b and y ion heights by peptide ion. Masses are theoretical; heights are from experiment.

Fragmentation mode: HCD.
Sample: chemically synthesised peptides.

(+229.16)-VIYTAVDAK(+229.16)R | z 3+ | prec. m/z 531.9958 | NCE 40
(175.119, 45) (y1),
(302.211, 100) (y3(2+)),
(329.239, 46) (b1),
(359.724, 10) (y4(2+)),
(442.323, 38) (b2),
(495.301, 10) (y7(2+)),
(576.832, 18) (y8(2+)),
(603.414, 8) (y3),
(605.386, 24) (b3),
(633.374, 28) (y9(2+)),
(706.434, 18) (b4),
(777.471, 19) (b5),
(888.546, 11) (y6),
(989.594, 8) (y7),
(991.566, 17) (b7),
(1152.657, 7) (y8)

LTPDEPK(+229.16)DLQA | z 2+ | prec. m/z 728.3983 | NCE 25
(215.139, 4) (b2),
(218.114, 2) (y2),
(331.198, 1) (y3),
(450.771, 2) (y6(2+)),
(515.293, 1) (y7(2+)),
(556.261, 2) (b5),
(619.845, 2) (b9(2+)),
(621.332, 100) (y9(2+)),
(671.856, 5) (y10(2+)),
(683.874, 4) (b10(2+)),
(900.535, 9) (y6),
(1029.578, 2) (y7),
(1125.599, 1) (b8),
(1144.605, 1) (y8),
(1238.683, 1) (b9),
(1241.657, 8) (y9)

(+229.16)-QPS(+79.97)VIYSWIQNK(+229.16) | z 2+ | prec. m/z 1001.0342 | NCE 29
(358.229, 100) (b1),
(376.276, 9) (y1),
(490.319, 6) (y2),
(618.377, 15) (y3),
(731.461, 8) (y4),
(822.423, 4) (y11(2+)),
(834.432, 7) (b5),
(917.541, 8) (y5),
(997.496, 5) (b6),
(1004.573, 12) (y6),
(1167.636, 13) (y7),
(1280.720, 10) (y8),
(1379.788, 7) (y9),
(1643.840, 10) (y11)

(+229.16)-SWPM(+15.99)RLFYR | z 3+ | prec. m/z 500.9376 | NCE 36
(175.119, 75) (y1),
(299.671, 2) (y4(2+)),
(317.202, 32) (b1),
(338.182, 12) (y2),
(377.722, 14) (y5(2+)),
(452.239, 6) (b5(2+)),
(485.251, 39) (y3),
(499.766, 2) (y7(2+)),
(503.282, 100) (b2),
(508.781, 4) (b6(2+)),
(582.315, 11) (b7(2+)),
(592.805, 2) (y8(2+)),
(598.335, 52) (y4),
(600.334, 6) (b3),
(663.847, 4) (b8(2+)),
(747.370, 2) (b4)

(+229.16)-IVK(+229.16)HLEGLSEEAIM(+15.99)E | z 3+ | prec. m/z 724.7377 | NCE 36
(148.060, 6) (y1),
(295.096, 56) (y2),
(343.254, 13) (b1),
(400.294, 3) (b3(2+)),
(408.180, 5) (y3),
(442.323, 6) (b2),
(468.823, 16) (b4(2+)),
(525.365, 16) (b5(2+)),
(589.887, 24) (b6(2+)),
(618.397, 27) (b7(2+)),
(674.939, 40) (b8(2+)),
(718.456, 25) (b9(2+)),
(782.977, 42) (b10(2+)),
(799.581, 4) (b3),
(847.498, 100) (b11(2+)),
(883.017, 71) (b12(2+)),
(936.639, 3) (b4),
(939.559, 4) (b13(2+))

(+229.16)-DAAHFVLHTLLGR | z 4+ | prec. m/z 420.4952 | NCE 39
(175.119, 24) (y1),
(232.140, 17) (y2),
(312.669, 100) (b4(2+)),
(345.197, 37) (b1),
(345.224, 35) (y3),
(348.711, 9) (y6(2+)),
(386.203, 70) (b5(2+)),
(416.234, 57) (b2),
(435.737, 28) (b6(2+)),
(458.309, 35) (y4),
(487.271, 80) (b3),
(492.279, 7) (b7(2+)),
(559.356, 33) (y5),
(624.330, 26) (b4),
(696.415, 7) (y6),
(771.399, 4) (b5),
(809.499, 4) (y7),
(870.467, 4) (b6),
(983.551, 2) (b7)

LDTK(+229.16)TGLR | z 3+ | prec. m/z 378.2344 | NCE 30
(175.119, 28) (y1),
(229.118, 17) (b2),
(288.203, 4) (y2),
(344.216, 3) (b4(2+)),
(345.224, 13) (y3),
(402.269, 21) (y5(2+)),
(446.272, 33) (y4),
(452.793, 99) (y6(2+)),
(510.306, 100) (y7(2+)),
(845.493, 3) (b6)

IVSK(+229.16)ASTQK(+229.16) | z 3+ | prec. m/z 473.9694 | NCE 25
(213.160, 20) (b2),
(252.671, 4) (y2(2+)),
(300.192, 3) (b3),
(303.195, 7) (y3(2+)),
(329.228, 8) (b4(2+)),
(346.711, 3) (y4(2+)),
(364.747, 6) (b5(2+)),
(376.276, 26) (y1),
(408.263, 4) (b6(2+)),
(504.334, 25) (y2),
(560.858, 10) (y6(2+)),
(604.374, 100) (y7(2+)),
(605.382, 52) (y3),
(653.908, 7) (y8(2+)),
(692.414, 23) (y4),
(728.487, 4) (b5),
(763.451, 11) (y5),
(815.519, 3) (b6)

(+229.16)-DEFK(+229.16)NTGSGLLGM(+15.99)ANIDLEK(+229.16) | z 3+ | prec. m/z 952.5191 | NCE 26
(345.197, 8) (b1),
(376.276, 25) (y1),
(505.318, 17) (y2),
(597.332, 8) (b6(2+)),
(618.402, 42) (y3),
(669.359, 8) (b8(2+)),
(697.869, 17) (b9(2+)),
(733.429, 50) (y4),
(754.411, 67) (b10(2+)),
(810.953, 100) (b11(2+)),
(839.464, 33) (b12(2+)),
(846.513, 17) (y5),
(912.982, 33) (b13(2+)),
(948.500, 42) (b14(2+)),
(960.556, 25) (y6),
(1005.522, 33) (b15(2+)),
(1031.593, 17) (y7),
(1062.064, 33) (b16(2+)),
(1119.578, 42) (b17(2+)),
(1235.650, 25) (y9)